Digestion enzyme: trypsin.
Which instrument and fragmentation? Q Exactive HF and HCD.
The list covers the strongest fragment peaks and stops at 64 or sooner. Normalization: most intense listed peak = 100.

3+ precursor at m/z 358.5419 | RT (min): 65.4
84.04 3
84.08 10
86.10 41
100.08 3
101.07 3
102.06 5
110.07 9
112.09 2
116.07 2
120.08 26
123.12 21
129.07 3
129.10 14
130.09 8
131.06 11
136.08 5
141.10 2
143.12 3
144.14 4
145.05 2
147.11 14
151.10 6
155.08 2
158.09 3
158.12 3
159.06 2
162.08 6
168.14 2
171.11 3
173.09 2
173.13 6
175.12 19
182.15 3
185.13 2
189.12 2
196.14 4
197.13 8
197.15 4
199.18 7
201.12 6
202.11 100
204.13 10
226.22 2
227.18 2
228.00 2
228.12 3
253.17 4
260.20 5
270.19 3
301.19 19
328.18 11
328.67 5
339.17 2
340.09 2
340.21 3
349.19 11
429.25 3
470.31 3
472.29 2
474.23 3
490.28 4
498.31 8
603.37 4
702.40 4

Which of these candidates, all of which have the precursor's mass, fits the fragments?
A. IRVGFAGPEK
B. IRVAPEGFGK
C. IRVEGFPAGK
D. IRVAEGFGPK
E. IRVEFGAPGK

Candidate E.

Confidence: very high
Marked peaks: {"86.10": "imm(L/I)", "120.08": "imm(F)", "301.19": "y3", "129.10": "y1-H2O", "147.11": "y1", "204.13": "y2", "84.08": "imm(K-NH3)", "130.09": "y1-NH3", "498.31": "b4", "151.10": "y3^2", "102.06": "imm(E)", "253.17": "b2-NH3", "470.31": "a4", "270.19": "b2", "84.04": "imm(E-H2O)", "429.25": "y5", "112.09": "imm(R-NH3)"}